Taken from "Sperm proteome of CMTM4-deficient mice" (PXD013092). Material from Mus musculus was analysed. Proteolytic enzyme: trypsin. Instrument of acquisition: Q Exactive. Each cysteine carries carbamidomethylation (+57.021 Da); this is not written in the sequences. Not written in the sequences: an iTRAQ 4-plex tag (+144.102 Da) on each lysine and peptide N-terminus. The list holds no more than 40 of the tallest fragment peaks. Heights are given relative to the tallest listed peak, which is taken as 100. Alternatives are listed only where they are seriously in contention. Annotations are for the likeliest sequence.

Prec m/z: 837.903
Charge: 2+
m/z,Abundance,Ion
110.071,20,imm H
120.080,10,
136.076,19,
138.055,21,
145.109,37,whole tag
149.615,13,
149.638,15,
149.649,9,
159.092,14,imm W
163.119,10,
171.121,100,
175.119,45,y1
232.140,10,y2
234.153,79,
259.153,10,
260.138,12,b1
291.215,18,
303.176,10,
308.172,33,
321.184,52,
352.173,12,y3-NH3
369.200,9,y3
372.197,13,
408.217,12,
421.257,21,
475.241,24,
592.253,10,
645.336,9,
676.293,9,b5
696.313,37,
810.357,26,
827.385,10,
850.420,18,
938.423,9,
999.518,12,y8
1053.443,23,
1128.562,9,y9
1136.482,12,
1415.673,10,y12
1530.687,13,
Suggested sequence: N(+0.98)SAEETWMVIHGR - confident
Modified residues: deamidation on N1 | Theoretical neutral mass: 1673.7953 Da | Cleavages seen: 6 of 12 | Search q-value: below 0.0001 | Protein: Cytochrome b5 type B (Cyb5b, Q9CQX2) | Residues: 32-44 | Precursor neutral mass: 1673.791 Da | Order not shown by the fragments: S2-E4, T6-I10